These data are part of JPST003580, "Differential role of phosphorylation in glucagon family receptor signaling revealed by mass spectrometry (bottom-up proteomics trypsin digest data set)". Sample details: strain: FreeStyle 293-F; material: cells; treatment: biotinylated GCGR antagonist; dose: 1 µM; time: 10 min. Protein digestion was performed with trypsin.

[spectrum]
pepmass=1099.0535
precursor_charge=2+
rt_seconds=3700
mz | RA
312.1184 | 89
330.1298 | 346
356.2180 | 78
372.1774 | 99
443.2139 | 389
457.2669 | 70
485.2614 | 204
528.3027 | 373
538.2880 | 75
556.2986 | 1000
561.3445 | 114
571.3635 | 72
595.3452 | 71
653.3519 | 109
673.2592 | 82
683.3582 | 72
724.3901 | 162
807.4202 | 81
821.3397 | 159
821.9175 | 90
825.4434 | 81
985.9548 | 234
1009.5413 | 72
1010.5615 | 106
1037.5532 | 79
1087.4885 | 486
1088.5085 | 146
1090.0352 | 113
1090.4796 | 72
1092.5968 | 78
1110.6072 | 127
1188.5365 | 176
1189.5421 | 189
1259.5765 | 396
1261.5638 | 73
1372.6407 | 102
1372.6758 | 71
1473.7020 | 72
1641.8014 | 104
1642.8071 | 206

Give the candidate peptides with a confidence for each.
IIEEAPATIATPAVFEHMEQ
Estimated confidence: 99%
Could also be: none

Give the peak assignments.
y5 673.2592, y9 1087.4885, y10 +T 1188.5365, y11 +A 1259.5765, y12 +I 1372.6407, y13 +T 1473.7020, y15 +PA 1641.8014, y18++ +EEA 985.9548, b3 +IIE 356.2180, b4 +E 485.2614, b5 +A 556.2986, b6 +P 653.3519, b7 +A 724.3901, b8 +T 825.4434, b11 +IAT 1110.6072, b5-H2O 538.2880, b8-H2O 807.4202, b11-H2O 1092.5968, a4 457.2669, a5 528.3027, precursor-H2O++ 1090.0352, EEA-H2O internal 312.1184, EEA internal 330.1298, IEE internal 372.1774, IEEA internal 443.2139, y10 isotope 1189.5421

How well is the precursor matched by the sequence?
The mass error is +6.9 ppm, as the calculated m/z is 1099.0459.

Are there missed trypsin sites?
Missed cleavages: none.

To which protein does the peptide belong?
Acetyl-CoA carboxylase 1 (ACACA, Q13085), residues 387 to 406.

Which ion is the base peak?
Peak at m/z 556.2986, assigned b5: the first 5 residues (IIEEA), charge 1+.